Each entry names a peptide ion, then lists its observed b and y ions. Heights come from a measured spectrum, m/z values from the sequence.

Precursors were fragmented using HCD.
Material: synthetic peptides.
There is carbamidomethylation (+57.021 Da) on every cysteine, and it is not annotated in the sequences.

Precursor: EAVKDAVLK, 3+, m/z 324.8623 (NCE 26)
  (147.113,100) <y(1)>
  (180.136,5) <y(3)++>
  (260.197,91) <y(2)>
  (337.216,29) <y(6)++>
  (359.265,30) <y(3)>
  (386.750,18) <y(7)++>
  (422.269,5) <y(8)++>
  (428.250,2) <b(4)>
  (430.302,18) <y(4)>
  (545.329,38) <y(5)>
  (673.424,15) <y(6)>

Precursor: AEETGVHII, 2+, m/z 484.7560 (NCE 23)
  (132.102,19) <y(1)>
  (201.087,90) <b(2)>
  (245.186,2) <y(2)>
  (320.195,3) <y(6)++>
  (330.130,14) <b(3)>
  (382.245,14) <y(3)>
  (384.716,5) <y(7)++>
  (419.209,6) <b(8)++>
  (431.177,5) <b(4)>
  (449.237,5) <y(8)++>
  (481.313,4) <y(4)>
  (538.335,23) <y(5)>
  (639.382,43) <y(6)>
  (724.326,5) <b(7)>
  (768.425,100) <y(7)>
  (837.410,4) <b(8)>
  (897.468,4) <y(8)>

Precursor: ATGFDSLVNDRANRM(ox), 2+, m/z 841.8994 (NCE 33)
  (166.053,35) <y(1)>
  (173.092,10) <b(2)>
  (377.182,5) <b(4)>
  (492.209,10) <b(5)>
  (507.234,10) <y(4)>
  (596.299,100) <y(10)++>
  (663.336,20) <y(5)>
  (692.325,10) <b(7)>
  (759.376,40) <b(14)++>
  (806.381,5) <y(14)++>
  (1020.463,15) <b(10)>
  (1176.564,5) <b(11)>

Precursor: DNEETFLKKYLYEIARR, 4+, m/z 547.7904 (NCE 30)
  (175.119,6) <y(1)>
  (230.077,39) <b(2)>
  (258.174,11) <y(4)++>
  (307.515,2) <y(7)+++>
  (322.696,2) <y(5)++>
  (359.120,5) <b(3)>
  (402.257,1) <y(3)>
  (404.227,15) <y(6)++>
  (404.568,9) <y(9)+++>
  (447.266,7) <y(10)+++>
  (460.769,26) <y(7)++>
  (484.961,11) <y(11)+++>
  (533.984,27) <y(12)+++>
  (542.301,45) <y(8)++>
  (567.666,96) <y(13)+++>
  (606.348,31) <y(9)++>
  (610.681,61) <y(14)+++>
  (653.695,100) <y(15)+++>
  (670.396,22) <y(10)++>
  (691.709,7) <y(16)+++>
  (726.938,20) <y(11)++>
  (800.472,10) <y(12)++>
  (850.996,12) <y(13)++>

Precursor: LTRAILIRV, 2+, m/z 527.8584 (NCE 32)
  (118.086,51) <y(1)>
  (215.139,41) <b(2)>
  (274.187,6) <y(2)>
  (334.726,6) <b(6)++>
  (371.240,33) <b(3)>
  (387.271,14) <y(3)>
  (391.268,7) <b(7)++>
  (420.793,10) <y(7)++>
  (442.277,9) <b(4)>
  (469.319,100) <b(8)++>
  (471.316,7) <y(8)++>
  (500.355,28) <y(4)>
  (555.361,28) <b(5)>
  (613.440,28) <y(5)>
  (668.445,85) <b(6)>
  (684.477,82) <y(6)>
  (781.529,62) <b(7)>

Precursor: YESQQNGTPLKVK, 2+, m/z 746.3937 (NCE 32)
  (147.113,41) <y(1)>
  (246.181,52) <y(2)>
  (293.113,83) <b(2)>
  (374.276,34) <y(3)>
  (380.145,11) <b(3)>
  (584.413,92) <y(5)>
  (600.341,100) <y(11)++>
  (664.862,26) <y(12)++>
  (742.482,35) <y(7)>
  (856.525,85) <y(8)>
  (984.584,42) <y(9)>
  (1199.674,67) <y(11)>

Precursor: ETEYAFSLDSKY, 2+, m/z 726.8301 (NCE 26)
  (182.081,21) <y(1)>
  (231.098,42) <b(2)>
  (310.176,31) <y(2)>
  (360.140,53) <b(3)>
  (397.208,53) <y(3)>
  (430.213,3) <y(7)++>
  (512.235,53) <y(4)>
  (523.203,12) <b(4)>
  (547.264,7) <y(9)++>
  (594.241,17) <b(5)>
  (611.785,2) <y(10)++>
  (625.319,28) <y(5)>
  (662.309,2) <y(11)++>
  (712.351,92) <y(6)>
  (741.309,5) <b(6)>
  (828.341,2) <b(7)>
  (859.420,100) <y(7)>
  (930.457,81) <y(8)>
  (1056.452,1) <b(9)>
  (1093.520,47) <y(9)>
  (1143.484,1) <b(10)>
  (1222.563,27) <y(10)>
  (1323.610,2) <y(11)>

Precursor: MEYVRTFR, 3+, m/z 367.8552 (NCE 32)
  (175.119,35) <y(1)>
  (261.090,5) <b(2)>
  (290.172,6) <y(4)++>
  (322.187,11) <y(2)>
  (339.706,18) <y(5)++>
  (421.238,81) <y(6)++>
  (423.235,28) <y(3)>
  (485.759,100) <y(7)++>
  (579.336,2) <y(4)>
  (678.405,2) <y(5)>

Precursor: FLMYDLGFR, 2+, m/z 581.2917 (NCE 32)
  (175.119,5) <y(1)>
  (261.160,44) <b(2)>
  (322.187,1) <y(2)>
  (379.209,8) <y(3)>
  (392.200,3) <b(3)>
  (492.293,39) <y(4)>
  (607.320,25) <y(5)>
  (770.383,50) <y(6)>
  (901.424,100) <y(7)>
  (1014.508,10) <y(8)>

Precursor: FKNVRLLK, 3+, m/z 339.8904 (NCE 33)
  (147.113,100) <y(1)>
  (187.144,5) <y(3)++>
  (260.197,22) <y(2)>
  (276.171,9) <b(2)>
  (314.729,4) <y(5)++>
  (323.195,12) <b(5)++>
  (371.750,16) <y(6)++>
  (373.281,7) <y(3)>
  (390.214,6) <b(3)>
  (435.798,21) <y(7)++>
  (529.382,14) <y(4)>
  (628.450,25) <y(5)>
  (645.383,11) <b(5)>
  (742.493,72) <y(6)>

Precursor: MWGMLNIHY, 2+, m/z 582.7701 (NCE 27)
  (182.081,2) <y(1)>
  (318.127,30) <b(2)>
  (319.140,21) <y(2)>
  (375.149,13) <b(3)>
  (432.224,3) <y(3)>
  (492.233,1) <b(8)++>
  (506.189,2) <b(4)>
  (517.250,11) <y(8)++>
  (546.267,8) <y(4)>
  (659.351,14) <y(5)>
  (790.392,7) <y(6)>
  (847.413,100) <y(7)>
  (1033.492,24) <y(8)>

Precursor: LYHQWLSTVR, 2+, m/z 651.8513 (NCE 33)
  (175.119,28) <y(1)>
  (274.187,4) <y(2)>
  (277.155,14) <b(2)>
  (375.235,6) <y(3)>
  (414.214,39) <b(3)>
  (462.267,19) <y(4)>
  (513.778,100) <y(8)++>
  (542.272,11) <b(4)>
  (575.351,26) <y(5)>
  (595.309,16) <y(9)++>
  (728.352,5) <b(5)>
  (761.430,78) <y(6)>
  (889.489,78) <y(7)>
  (1026.548,26) <y(8)>

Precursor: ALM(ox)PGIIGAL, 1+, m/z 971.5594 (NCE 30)
  (185.128,9) <b(2)>
  (203.139,2) <y(2)>
  (332.164,42) <b(3)>
  (373.245,11) <y(4)>
  (486.238,20) <b(5)>
  (599.322,42) <b(6)>
  (640.403,100) <y(7)>
  (712.406,13) <b(7)>
  (769.428,4) <b(8)>
  (787.438,4) <y(8)>
  (840.465,4) <b(9)>